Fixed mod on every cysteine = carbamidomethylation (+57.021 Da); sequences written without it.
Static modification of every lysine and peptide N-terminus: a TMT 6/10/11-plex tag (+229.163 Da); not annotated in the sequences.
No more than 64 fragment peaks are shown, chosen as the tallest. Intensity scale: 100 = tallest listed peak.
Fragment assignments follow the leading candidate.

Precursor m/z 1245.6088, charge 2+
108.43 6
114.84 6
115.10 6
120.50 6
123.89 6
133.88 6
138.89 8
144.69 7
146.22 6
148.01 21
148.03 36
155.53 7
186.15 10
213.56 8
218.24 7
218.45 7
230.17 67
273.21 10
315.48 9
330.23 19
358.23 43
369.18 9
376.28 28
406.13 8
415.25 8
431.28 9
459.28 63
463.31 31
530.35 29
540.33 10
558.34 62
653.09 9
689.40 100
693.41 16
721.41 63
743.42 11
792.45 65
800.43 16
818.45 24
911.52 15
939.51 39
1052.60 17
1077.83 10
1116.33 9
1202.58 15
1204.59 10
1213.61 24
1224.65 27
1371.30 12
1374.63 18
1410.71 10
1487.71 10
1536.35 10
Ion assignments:
376.28  y1 +K
463.31  y2 +S
689.40  y4 +PE
818.45  y5 +E
358.23  b1 +Q
459.28  b2 +T
558.34  b3 +V
721.41  b4 +Y
792.45  b5 +A
939.51  b6 +F
1052.60  b7 +L
1224.65  b9 +GD
1410.71  b11 +GE
800.43  y5-H2O
1202.58  y9-CH4SO
1374.63  y11-CH4SO
1487.71  y12-CH4SO
540.33  b3-H2O
330.23  a1
431.28  a2
530.35  a3
693.41  a4
911.52  a6
1213.61  prec-CH4SO++
230.17  cleaved tag
Proposed peptide: QTVYAFLGDGEM[Oxidation]DEPESK
P(correct): 0.99
Modifications: oxidation on M12
Chemical formula: C103[13C]8H170N22[15N]2O38S
Calculated mass: 2489.2038 Da
Precursor error: -0.3 ppm
Intensity explained: 75%
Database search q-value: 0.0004
Stretches of unproven order: G8-D9, G10-E11, M12-D13, P15-E16

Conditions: Digest: trypsin. The mass spectrometer was Orbitrap Fusion Lumos.